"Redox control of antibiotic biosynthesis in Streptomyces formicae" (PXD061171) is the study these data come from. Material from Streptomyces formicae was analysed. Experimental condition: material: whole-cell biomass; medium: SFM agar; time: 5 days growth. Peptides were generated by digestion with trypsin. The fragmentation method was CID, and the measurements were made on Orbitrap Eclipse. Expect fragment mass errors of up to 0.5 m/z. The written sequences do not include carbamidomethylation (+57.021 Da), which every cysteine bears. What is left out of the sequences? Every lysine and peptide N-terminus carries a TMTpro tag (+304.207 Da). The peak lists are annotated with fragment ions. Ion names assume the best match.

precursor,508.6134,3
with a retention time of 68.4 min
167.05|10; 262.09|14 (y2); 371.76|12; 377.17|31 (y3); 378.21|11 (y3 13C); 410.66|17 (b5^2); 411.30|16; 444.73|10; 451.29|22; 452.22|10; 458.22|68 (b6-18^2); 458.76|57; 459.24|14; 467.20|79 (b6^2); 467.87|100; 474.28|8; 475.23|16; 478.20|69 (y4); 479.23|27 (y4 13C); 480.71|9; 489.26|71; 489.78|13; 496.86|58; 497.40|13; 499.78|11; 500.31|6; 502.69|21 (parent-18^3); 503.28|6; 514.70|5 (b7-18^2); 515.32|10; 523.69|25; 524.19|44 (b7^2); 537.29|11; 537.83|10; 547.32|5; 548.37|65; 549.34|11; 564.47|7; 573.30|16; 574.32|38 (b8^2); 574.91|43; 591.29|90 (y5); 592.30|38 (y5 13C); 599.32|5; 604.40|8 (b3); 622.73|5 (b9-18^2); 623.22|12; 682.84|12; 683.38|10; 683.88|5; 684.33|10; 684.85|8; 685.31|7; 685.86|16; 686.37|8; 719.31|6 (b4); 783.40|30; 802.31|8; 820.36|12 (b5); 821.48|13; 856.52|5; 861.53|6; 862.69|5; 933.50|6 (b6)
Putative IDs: {"EAVDTLLTDSR": 0.99}
Calculated monoisotopic mass: 1522.8163 Da
Precursor mass error: +1.3 ppm
Share of listed intensity explained: 42%
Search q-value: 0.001
Source protein: methylmalonate-semialdehyde dehydrogenase (CoA acylating) (KY5_7614, A0A291QM61)
Protein positions: 208-218
Species: Streptomyces formicae